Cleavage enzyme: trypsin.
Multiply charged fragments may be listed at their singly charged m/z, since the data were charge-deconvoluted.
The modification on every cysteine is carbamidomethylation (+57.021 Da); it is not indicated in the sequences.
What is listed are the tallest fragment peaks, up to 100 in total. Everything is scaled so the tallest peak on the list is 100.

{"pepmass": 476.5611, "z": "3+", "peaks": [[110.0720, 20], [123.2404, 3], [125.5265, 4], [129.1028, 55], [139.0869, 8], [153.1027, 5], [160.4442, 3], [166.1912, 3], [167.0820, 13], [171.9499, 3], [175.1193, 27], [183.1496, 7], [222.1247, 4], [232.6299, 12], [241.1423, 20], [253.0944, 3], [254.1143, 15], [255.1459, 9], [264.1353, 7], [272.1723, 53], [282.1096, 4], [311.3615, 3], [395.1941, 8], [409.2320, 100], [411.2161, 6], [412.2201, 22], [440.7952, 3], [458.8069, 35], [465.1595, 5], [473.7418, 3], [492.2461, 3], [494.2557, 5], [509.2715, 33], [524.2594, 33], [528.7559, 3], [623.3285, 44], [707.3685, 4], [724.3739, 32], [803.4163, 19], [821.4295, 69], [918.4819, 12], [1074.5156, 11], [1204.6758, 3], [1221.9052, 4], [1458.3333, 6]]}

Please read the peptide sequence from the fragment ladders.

With a charge of 3+, the precursor at m/z 476.5611 amounts to 1426.661 Da as a neutral molecule.

y series | from C-terminus | start H2O + H+ (19.018):
y1 175.1193: +156.1015 = R
y2 272.1723: +97.0530 = P
y3 409.2320: +137.0597 = H
y4 524.2594: +115.0274 = D
y5 623.3285: +99.0691 = V
y6 724.3739: +101.0454 = T
y7 821.4295: +97.0556 = P
y8 918.4819: +97.0524 = P
MH+ - last y ion: 509.19 = a stretch of undetermined residues

The steps fix {509.19}PPTVDHPR, where a mass stands for residues that they leave open.

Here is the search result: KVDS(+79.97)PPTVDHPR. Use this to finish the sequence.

Gap 509.19 -> KVDS(+79.97) (509.189)
Calculated mass 1426.661 Da; observed 1426.661 Da.

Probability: 0.99
Peaks accounted for: 175.1193 (y1), 272.1723 (y2), 409.2320 (y3), 524.2594 (y4), 623.3285 (y5), 724.3739 (y6), 821.4295 (y7), 411.2161 (y7 2+), 918.4819 (y8), 255.1459 (y2-NH3), 803.4163 (y7-H2O), 494.2557 (y9-H3PO4 2+), 412.2201 (b4-H3PO4), 509.2715 (b5-H3PO4), 707.3685 (b7-H3PO4), 253.0944 (internal DH), 110.0720 (imm H)